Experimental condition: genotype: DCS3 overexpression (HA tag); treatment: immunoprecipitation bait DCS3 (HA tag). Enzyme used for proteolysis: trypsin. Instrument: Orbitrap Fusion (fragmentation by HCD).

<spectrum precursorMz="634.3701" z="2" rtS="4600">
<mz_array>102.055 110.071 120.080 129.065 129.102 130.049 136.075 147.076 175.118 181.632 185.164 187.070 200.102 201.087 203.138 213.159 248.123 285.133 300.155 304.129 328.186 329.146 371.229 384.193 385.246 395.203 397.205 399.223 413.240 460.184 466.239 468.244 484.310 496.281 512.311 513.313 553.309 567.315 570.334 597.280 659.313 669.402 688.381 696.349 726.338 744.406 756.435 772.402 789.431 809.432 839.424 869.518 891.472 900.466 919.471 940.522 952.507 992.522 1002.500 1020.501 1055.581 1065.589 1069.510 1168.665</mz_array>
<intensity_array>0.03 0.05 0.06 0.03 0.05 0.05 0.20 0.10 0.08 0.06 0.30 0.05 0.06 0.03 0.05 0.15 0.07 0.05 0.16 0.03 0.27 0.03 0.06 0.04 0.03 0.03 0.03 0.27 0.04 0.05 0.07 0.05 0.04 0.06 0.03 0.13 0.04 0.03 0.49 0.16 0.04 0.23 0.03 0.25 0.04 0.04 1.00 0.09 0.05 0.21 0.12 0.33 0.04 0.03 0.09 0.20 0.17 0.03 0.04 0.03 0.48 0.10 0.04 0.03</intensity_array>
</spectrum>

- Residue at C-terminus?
  R = arginine.

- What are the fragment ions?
  175.118 (y1); 185.164 (a2); 187.070 (int. DA); 213.159 (b2); 300.155 (int. LDA); 328.186 (b3); 371.229 (a4); 399.223 (b4); 413.240 (int. LDAI); 484.310 (a5); 512.311 (b5); 513.313 (y4); 553.309 (y5-NH3); 570.334 (y5); 669.402 (y6); 756.435 (y7); 869.518 (y8); 1055.581 (y10); 1168.665 (y11)

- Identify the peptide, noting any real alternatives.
  VLDAISVGPQLR
Confidence: secure, 99%
Looks chimeric with: AGAEMLVMAYGR (2+), giving 129.065 (b2); 200.102 (b3); 329.146 (b4); 395.203 (y3); 460.184 (b5); 466.239 (y4); 597.280 (y5); 696.349 (y6); 809.432 (y7); 1069.510 (y9)